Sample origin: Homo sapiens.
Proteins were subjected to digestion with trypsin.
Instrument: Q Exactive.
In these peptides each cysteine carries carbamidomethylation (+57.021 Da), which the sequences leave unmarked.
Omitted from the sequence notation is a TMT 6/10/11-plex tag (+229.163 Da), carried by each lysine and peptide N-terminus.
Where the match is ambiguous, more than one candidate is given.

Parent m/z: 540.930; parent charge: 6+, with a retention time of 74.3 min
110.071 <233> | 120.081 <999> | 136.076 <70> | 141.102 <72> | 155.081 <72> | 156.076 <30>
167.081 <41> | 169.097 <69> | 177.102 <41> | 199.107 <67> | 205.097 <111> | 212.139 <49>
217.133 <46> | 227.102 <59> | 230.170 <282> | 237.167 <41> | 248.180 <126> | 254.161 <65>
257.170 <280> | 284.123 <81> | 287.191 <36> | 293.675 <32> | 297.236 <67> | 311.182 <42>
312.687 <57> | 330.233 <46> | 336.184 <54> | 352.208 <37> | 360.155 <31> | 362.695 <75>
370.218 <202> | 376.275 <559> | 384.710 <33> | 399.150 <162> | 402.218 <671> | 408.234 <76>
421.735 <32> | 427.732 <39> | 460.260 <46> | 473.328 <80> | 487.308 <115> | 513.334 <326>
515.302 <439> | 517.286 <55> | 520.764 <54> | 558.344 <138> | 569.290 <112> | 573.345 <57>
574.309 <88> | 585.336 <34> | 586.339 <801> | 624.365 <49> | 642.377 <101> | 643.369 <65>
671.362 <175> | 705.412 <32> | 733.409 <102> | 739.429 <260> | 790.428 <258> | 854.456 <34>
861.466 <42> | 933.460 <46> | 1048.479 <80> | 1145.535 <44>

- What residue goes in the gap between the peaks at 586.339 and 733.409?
  The gap is 147.070, which matches phenylalanine (F), residue mass 147.068.

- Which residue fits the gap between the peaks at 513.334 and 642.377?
  With a residue mass of 129.043, glutamate (E) matches the gap of 129.043.

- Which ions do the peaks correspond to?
  y1 +K 376.275
y2 +H 513.334
y2++ 257.170
y3 +E 642.377
y4 +P 739.429
y4++ 370.218
y5 +D 854.456
y5++ 427.732
y7++ +AD 520.764
y8++ +P 569.290
b1 +G 287.191
b2 +D 402.218
b3 +L 515.302
b4 +A 586.339
b5 +F 733.409
b6 +G 790.428
b7 +A 861.466
y3-H2O 624.365
y3-H2O++ 312.687
a3 487.308
a4 558.344
a5 705.412
internal-AP-CO 141.102
internal-PG 155.081
internal-AP 169.097
internal-FG-CO 177.102
internal-PE-CO 199.107
internal-FG 205.097
internal-PE 227.102
internal-PR 254.161
internal-DPA 284.123
internal-GPR 311.182
internal-PFD 360.155
internal-DDPA 399.150
internal-PGPR 408.234
imm(H) 110.071
imm(F) 120.081
cleaved tag 230.170

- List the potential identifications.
  #1 GDLAFGAPGPRPPS[Phospho]PFDDPADDPEHK [confident]

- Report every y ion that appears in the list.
  y1, y2, y3, y4, y5, y7 and y8.